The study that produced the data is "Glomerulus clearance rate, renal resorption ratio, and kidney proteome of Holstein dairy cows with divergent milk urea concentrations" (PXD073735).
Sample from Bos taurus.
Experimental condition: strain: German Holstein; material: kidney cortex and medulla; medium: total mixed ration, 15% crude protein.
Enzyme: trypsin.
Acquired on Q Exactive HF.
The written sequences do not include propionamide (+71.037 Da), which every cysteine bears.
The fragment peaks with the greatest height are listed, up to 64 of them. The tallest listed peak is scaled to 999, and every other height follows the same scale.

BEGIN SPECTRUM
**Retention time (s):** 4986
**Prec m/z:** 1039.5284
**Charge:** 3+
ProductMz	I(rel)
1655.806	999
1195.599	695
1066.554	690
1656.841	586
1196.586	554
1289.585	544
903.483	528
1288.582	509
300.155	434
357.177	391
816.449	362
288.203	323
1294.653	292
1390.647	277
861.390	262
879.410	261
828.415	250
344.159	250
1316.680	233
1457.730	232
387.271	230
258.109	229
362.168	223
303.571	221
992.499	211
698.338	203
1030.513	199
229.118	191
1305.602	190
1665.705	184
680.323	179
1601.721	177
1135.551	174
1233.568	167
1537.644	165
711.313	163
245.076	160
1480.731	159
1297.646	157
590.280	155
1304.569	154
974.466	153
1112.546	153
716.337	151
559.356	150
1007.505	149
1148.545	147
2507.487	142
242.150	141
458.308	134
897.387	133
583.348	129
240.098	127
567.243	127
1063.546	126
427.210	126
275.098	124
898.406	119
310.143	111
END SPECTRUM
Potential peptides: {"SLDEGTLYIVEQIPTYVEYSEQTAVLR": "confident"}
PTMs: none
Precursor error: +1.0 ppm
Bonds covered: 14 of 26
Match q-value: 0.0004
Taxon: Bos taurus
Specificity: one end was not made by the enzyme
Order taken from the database: S1-L7, V10-I13, P14-T15, E21-Q22, L26-R27
Marked peaks:
- int LD, 229.118
- int EQ-H2O, 240.098
- int QI, 242.150
- int DE, 245.076
- int EQ, 258.109
- y2, 288.203
- int PTY-H2O, 344.159
- int VEQ, 357.177
- int PTY, 362.168
- y3, 387.271
- y4, 458.308
- y5, 559.356
- int PTYVE, 590.280
- b7-H2O, 698.338
- b7, 716.337
- y7, 816.449
- y14 2+, 828.415
- b8-H2O, 861.390
- b8, 879.410
- y8, 903.483
- b9-H2O, 974.466
- b9, 992.499
- y9, 1066.554
- y10, 1195.599
- y11, 1294.653
- y12, 1457.730
- y14, 1655.806